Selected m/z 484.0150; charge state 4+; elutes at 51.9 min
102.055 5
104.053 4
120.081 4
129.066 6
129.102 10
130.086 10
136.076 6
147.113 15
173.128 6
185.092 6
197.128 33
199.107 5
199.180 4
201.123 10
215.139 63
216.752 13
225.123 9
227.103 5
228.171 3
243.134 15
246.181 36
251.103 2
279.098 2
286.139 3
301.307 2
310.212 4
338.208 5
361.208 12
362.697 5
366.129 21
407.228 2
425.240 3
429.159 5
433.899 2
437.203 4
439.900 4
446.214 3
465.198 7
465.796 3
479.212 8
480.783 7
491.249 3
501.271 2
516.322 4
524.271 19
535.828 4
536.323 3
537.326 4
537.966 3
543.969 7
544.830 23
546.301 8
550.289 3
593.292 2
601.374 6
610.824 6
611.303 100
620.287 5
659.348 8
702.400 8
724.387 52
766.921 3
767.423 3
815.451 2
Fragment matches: 147.113 is y1, 465.796 is y8^2, 516.322 is y9^2, 544.830 is y10^2, 601.374 is y11^2, 702.400 is y13^2, 766.921 is y14^2, 815.451 is y15^2, 543.969 is y15^3, 129.102 is y1-18, 130.086 is y1-17, 535.828 is y10-18^2, 536.323 is y10-17^2, 185.092 is b2-18, 286.139 is b3-18, 102.055 is imm. E, 767.423 is y14^2 M+1
ID: TTTPESDLGTLRLTSGRK
Match probability: 0.90
Modifications: none
Calculated monoisotopic mass: 1932.0276 Da
Precursor mass error: +1.7 ppm
Intensity explained: 18%
Protein's organism: Mus musculus
Residues the ladder does not order: S6-D7, L11-R17
Further peaks fit a co-eluting peptide: EIISYDVK [z=2] - 243.134 is b2, 246.181 is y2, 361.208 is y3, 524.271 is y4, 611.303 is y5, 724.387 is y6

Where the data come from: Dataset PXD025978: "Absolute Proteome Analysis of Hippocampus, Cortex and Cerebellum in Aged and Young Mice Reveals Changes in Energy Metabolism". Source organism: Mus musculus. Sample conditions: strain: C57BL/10J; extract: SDS lysate, MED FASP LysC and trypsin digest. Digestion enzyme: trypsin. Instrument: Q Exactive HF, HCD.